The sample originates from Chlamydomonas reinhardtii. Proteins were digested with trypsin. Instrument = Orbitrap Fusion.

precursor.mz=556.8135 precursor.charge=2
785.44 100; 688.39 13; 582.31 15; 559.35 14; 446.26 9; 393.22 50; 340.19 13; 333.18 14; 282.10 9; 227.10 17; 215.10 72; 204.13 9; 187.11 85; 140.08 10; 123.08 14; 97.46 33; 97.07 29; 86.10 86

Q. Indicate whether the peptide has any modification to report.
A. No, there is none to report.

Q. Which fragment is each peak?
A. 86.10 is imm. L/I, 187.11 is a2, 204.13 is y2, 215.10 is b2, 227.10 is int. PE, 333.18 is y3, 340.19 is int. LPE, 393.22 is y7^2, 446.26 is y4, 559.35 is y5, 582.31 is int. PELLE, 688.39 is y6, 785.44 is y7

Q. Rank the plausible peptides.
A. DVLPELLEGK
Estimated confidence: 0.99

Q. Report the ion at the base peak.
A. Ion y7 is the peak at m/z 785.44: the last 7 residues (PELLEGK), charge 1+.

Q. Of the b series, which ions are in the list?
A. b2.

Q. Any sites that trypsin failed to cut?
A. Count: 0.